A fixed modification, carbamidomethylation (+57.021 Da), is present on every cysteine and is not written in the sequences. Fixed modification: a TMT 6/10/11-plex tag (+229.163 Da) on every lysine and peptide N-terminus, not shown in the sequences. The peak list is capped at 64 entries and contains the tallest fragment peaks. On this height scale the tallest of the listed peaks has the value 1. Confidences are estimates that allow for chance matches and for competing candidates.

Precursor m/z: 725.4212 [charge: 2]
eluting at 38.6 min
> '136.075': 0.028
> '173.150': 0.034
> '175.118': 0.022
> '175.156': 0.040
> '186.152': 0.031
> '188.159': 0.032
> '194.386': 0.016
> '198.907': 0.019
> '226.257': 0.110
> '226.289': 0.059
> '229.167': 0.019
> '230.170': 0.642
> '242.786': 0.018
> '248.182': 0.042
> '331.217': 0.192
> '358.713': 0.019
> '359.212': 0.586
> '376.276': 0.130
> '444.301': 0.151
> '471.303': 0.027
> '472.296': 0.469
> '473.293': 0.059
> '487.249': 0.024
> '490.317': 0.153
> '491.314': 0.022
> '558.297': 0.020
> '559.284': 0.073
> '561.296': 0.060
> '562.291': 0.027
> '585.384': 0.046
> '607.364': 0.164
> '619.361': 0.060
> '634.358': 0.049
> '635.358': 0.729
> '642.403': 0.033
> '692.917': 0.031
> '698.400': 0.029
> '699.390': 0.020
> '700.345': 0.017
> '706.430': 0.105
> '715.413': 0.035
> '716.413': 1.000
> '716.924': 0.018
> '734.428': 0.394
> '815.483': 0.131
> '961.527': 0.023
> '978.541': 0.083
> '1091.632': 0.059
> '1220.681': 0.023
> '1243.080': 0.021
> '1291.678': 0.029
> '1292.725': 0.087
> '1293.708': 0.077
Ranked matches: {"ELYVPENK": 0.99}
Modified residues: only the fixed ones; Elemental formula: C61[13C]8H110N12[15N]2O19; Monoisotopic mass: 1448.8281 Da; Precursor mass error: -0.2 ppm; Intensity explained: 82%; Cleavages seen: 7 of 7; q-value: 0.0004; Organism: Homo sapiens
Annotation: y_1 at 376.276; y_2 at 490.317; y_3 at 619.361; y_4 at 716.413; y_4++ at 358.713; y_5 at 815.483; y_6 at 978.541; y_7 at 1091.632; b_1 at 359.212; b_2 at 472.296; b_3 at 635.358; b_4 at 734.428; y_2-NH3 at 473.293; y_4-H2O at 698.400; y_4-NH3 at 699.390; y_6-NH3 at 961.527; a_1 at 331.217; a_2 at 444.301; a_3 at 607.364; a_4 at 706.430; immonium Y at 136.075; cleaved tag at 230.170

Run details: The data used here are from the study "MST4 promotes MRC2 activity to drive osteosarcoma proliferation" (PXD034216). The sample was obtained from Homo sapiens. Experimental condition: strain: SaOS-2; material: osteosarcoma cells; tmt mix: MST4 overexpression and empty vector control, three replicates each. Digestion: trypsin. Spectra from Orbitrap Fusion, fragmentation method HCD.